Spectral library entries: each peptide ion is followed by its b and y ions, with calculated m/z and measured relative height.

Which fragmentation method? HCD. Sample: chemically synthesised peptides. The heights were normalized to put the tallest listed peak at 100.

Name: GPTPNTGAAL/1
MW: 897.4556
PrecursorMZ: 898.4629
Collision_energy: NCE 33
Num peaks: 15
132.102 1 y1
155.081 8 b2
203.139 3 y2
256.129 16 b3
274.176 1 y3
331.198 1 y4
353.182 2 b4
432.245 14 y5
467.225 16 b5
568.273 8 b6
643.341 100 y7
696.331 10 b8
744.389 4 y8
767.368 10 b9
841.441 1 y9

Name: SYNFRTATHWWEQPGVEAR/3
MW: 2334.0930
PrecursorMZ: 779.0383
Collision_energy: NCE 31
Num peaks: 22
175.119 22 y1
246.156 24 y2
314.674 6 y6++
375.199 5 y3
539.757 41 b9++
628.341 100 y6
632.797 42 b10++
725.836 36 b11++
756.400 38 y7
790.357 33 b12++
840.400 7 b7
854.387 27 b13++
885.442 69 y8
941.448 33 b8
985.985 5 y16++
1043.006 9 y17++
1045.479 4 b17++
1071.522 68 y9
1078.506 64 b9
1257.601 23 y10
1264.586 7 b10
1579.708 6 b12

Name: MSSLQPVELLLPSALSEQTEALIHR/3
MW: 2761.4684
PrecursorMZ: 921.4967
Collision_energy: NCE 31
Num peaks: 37
175.119 8 y1
219.080 9 b2
306.112 21 b3
312.178 17 y2
419.196 17 b4
425.262 11 y3
538.346 5 y4
547.254 25 b5
548.791 2 y9++
592.307 3 y10++
609.383 10 y5
644.307 2 b6
648.849 2 y11++
738.426 6 y6
743.376 3 b7
776.410 54 y14++
832.952 21 y15++
839.473 12 y7
872.418 3 b8
889.494 6 y16++
946.036 6 y17++
967.532 10 y8
985.502 5 b9
1010.557 8 y18++
1060.092 5 y19++
1096.575 9 y9
1098.586 5 b10
1108.618 57 y20++
1172.647 3 y21++
1183.607 24 y10
1296.691 11 y11
1367.728 4 y12
1454.760 6 y13
1551.812 100 y14
1664.897 12 y15
1666.908 3 b16
1777.981 2 y16

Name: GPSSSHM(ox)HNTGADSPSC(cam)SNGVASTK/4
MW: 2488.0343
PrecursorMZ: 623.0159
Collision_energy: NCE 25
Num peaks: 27
147.113 5 y1
155.081 3 b2
248.160 6 y2
335.193 11 y3
406.230 28 y4
461.518 6 b14+++
462.216 18 y9++
476.191 3 b9++
493.869 5 b15+++
505.298 7 y5
522.879 11 b16+++
553.237 3 b6
554.259 18 y11++
562.320 40 y6
576.223 4 b17+++
590.744 3 b12++
648.257 15 b13++
662.255 15 b20+++
676.362 27 y7
691.773 100 b14++
763.394 44 y8
769.841 5 y16++
783.815 39 b16++
863.831 8 b17++
923.425 17 y9
992.879 5 b20++
1010.457 7 y10

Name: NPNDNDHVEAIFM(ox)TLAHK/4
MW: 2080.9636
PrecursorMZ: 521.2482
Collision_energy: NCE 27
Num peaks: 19
147.113 38 y1
212.103 27 b2
284.172 14 y2
355.209 67 y3
358.692 15 y6++
432.226 66 y7++
468.293 50 y4
509.926 33 y13+++
524.286 33 y9++
553.729 71 b10++
569.341 100 y5
586.282 35 y15+++
588.808 16 y10++
610.271 34 b11++
624.297 15 y16+++
638.342 33 y11++
656.648 43 y17+++
716.376 59 y6
863.444 29 y7

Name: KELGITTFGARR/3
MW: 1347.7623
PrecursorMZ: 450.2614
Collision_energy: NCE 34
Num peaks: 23
175.119 28 y1
258.145 5 b2
303.677 3 y5++
331.220 1 y2
354.201 6 y6++
371.229 2 b3
402.257 1 y3
404.725 14 y7++
428.250 2 b4
459.279 5 y4
461.267 7 y8++
489.778 51 y9++
541.334 2 b5
546.320 100 y10++
587.833 1 b11++
606.347 4 y5
610.841 86 y11++
642.382 1 b6
707.395 3 y6
808.442 4 y7
921.526 1 y8
978.548 1 y9
1018.557 1 b10

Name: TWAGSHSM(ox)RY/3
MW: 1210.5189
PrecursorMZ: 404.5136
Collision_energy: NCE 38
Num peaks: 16
182.081 26 y1
243.112 9 y3++
288.134 31 b2
338.182 22 y2
355.158 58 y5++
364.162 11 b7++
398.674 19 y6++
427.185 27 y7++
462.703 34 y8++
485.218 17 y3
515.730 14 b9++
572.250 100 y4
709.309 22 y5
796.341 7 y6
853.362 15 y7
924.399 5 y8